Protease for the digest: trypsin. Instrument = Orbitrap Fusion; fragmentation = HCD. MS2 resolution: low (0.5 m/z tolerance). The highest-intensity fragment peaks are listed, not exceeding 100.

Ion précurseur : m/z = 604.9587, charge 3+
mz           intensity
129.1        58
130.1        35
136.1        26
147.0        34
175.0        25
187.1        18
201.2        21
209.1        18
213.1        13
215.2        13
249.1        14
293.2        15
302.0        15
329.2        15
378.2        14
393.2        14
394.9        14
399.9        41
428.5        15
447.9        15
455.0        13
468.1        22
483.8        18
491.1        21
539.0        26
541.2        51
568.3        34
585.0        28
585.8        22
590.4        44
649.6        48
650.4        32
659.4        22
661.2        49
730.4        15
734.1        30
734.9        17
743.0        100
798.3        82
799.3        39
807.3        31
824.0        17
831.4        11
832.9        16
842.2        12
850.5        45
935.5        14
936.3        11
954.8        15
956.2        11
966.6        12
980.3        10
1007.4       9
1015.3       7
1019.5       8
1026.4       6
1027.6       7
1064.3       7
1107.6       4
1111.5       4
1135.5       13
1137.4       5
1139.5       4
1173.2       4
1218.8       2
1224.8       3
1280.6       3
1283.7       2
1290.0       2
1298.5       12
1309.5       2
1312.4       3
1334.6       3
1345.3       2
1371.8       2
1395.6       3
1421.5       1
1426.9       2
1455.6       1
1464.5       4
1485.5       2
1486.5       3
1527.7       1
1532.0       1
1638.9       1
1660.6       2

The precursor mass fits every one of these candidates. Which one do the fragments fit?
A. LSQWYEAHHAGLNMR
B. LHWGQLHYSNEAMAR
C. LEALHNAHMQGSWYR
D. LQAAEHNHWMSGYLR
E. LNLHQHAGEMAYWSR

The peptide is LSQWYEAHHAGLNMR (A). Matched b and y ions per candidate: 19 for A, 4 for B, 7 for C, 5 for D and 5 for E.

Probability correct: 0.99
Fragment matches: y(12)++ at 743.0, y(7) at 798.3, y(6) at 661.2, y(11)++ at 649.6, y(14)++ at 850.5, y(5) at 590.4, y(7)++ at 399.9, y(7) isotope at 799.3, y(10)++ at 568.3, b(6) at 807.3, imm. Y at 136.1, y(1) at 175.0, y(8)++ at 468.1, b(2) at 201.2, b(3) at 329.2, y(8) at 935.5, y(10) at 1135.5, y(11) at 1298.5, b(8) at 1015.3, b(11) at 1280.6